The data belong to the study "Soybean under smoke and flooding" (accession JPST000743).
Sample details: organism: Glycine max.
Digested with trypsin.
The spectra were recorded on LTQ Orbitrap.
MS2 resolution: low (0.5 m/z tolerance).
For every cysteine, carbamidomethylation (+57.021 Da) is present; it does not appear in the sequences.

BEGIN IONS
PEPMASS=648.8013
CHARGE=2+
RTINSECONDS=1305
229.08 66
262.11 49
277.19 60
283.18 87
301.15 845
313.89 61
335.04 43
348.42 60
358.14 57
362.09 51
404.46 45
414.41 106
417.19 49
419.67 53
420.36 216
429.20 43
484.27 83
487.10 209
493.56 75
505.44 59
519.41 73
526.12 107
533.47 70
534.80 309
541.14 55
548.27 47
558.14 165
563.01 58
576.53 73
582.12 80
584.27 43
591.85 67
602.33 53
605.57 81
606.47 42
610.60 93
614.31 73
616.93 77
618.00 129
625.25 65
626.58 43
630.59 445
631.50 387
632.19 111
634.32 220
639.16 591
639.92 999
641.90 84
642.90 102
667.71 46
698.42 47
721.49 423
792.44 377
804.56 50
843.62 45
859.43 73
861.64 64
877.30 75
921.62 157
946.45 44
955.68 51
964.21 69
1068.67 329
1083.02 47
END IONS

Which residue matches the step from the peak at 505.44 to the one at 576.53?
Subtraction gives 71.09, which matches the residue mass of alanine (A) (71.04).

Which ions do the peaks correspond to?
  420.36 y4
  519.41 y5
  634.32 y6
  721.49 y7
  792.44 y8
  921.62 y9
  1068.67 y10
  534.80 y10++
  505.44 b4
  576.53 b5
  526.12 y10-H2O++
  859.43 b8-H2O
  946.45 b9-H2O
  348.42 a3
  548.27 a5
  639.92 p-H2O++

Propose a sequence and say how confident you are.
EVFEASDVSGEK
Probability: 99%

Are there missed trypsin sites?
None.

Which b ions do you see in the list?
b4 and b5.

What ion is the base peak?
The peak at m/z 639.92 is assigned to p-H2O++, which represents the whole peptide after loss of water.

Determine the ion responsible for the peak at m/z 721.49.
The signal at m/z 721.49 is annotated y7: the last 7 residues (SDVSGEK), charge 1+.